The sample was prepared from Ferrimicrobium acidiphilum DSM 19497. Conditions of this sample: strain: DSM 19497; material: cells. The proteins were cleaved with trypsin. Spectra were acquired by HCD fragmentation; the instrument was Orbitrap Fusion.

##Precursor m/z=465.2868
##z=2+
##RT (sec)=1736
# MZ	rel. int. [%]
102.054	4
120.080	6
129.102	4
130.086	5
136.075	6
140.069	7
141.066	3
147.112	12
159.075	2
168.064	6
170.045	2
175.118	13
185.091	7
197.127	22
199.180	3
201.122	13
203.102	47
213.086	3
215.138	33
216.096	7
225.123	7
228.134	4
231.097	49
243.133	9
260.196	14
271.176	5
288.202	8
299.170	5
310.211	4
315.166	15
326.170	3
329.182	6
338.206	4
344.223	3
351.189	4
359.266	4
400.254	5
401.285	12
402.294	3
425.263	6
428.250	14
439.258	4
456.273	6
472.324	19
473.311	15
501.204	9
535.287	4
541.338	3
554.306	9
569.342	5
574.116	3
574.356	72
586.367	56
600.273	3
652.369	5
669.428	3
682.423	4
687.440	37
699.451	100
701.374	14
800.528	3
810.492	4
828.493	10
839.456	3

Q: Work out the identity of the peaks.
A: 147.112 -> y1, 260.196 -> y2, 359.266 -> y3, 473.311 -> y4, 574.356 -> y5, 687.440 -> y6, 344.223 -> y6^2, 800.528 -> y7, 243.133 -> b2, 129.102 -> y1-H2O, 130.086 -> y1-NH3, 669.428 -> y6-H2O, 225.123 -> b2-H2O, 338.206 -> b3-H2O, 439.258 -> b4-H2O, 652.369 -> b6-H2O, 102.054 -> a1, 215.138 -> a2, 456.273 -> p-H2O^2, 315.166 -> int(TNV), 329.182 -> int(ITN), 428.250 -> int(ITNV)

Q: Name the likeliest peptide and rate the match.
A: ELITNVIK
Assignment confidence: 0.99
Other possibilities: -
Likely interfering peptide: TELNAILR (2+), giving 175.118 -> y1, 231.097 -> b2, 288.202 -> y2, 401.285 -> y3, 472.324 -> y4, 586.367 -> y5, 699.451 -> y6, 828.493 -> y7